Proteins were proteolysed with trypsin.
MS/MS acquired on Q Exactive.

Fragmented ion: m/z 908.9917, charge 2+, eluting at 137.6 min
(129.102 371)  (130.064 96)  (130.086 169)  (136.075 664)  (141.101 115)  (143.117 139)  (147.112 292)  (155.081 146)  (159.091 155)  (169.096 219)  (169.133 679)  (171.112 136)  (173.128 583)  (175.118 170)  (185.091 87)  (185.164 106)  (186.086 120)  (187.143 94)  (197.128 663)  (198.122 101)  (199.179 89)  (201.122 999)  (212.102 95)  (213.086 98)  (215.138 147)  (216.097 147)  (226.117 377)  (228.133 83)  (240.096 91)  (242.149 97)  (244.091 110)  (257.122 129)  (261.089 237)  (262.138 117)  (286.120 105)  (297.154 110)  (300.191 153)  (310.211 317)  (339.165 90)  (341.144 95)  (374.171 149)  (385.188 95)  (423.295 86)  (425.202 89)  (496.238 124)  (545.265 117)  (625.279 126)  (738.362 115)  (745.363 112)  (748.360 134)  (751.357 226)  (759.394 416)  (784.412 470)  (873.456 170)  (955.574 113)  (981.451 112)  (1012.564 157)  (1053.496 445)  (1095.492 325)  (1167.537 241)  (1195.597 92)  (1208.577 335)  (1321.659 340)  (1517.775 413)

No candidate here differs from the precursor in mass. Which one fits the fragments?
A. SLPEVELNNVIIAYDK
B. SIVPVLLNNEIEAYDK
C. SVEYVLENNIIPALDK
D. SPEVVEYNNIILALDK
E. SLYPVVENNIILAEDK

SIVPVLLNNEIEAYDK, option B. Matched b and y ions: 5 for A, 14 for B, 2 for C, 3 for D and 3 for E.

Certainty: 0.99
Identified fragments: b2 at 201.12 | imm(Y) at 136.08 | a2 at 173.13 | y13(2+) at 759.39 | y13 at 1517.78 | y1-H2O at 129.10 | y11 at 1321.66 | y10 at 1208.58 | y9 at 1095.49 | int IVP at 310.21 | y1 at 147.11 | y1-NH3 at 130.09 | b3 at 300.19 | y5 at 625.28 | y4 at 496.24 | y2 at 262.14 | y6 at 738.36 | y8 at 981.45 | y3 at 425.20 | int PVLL at 423.30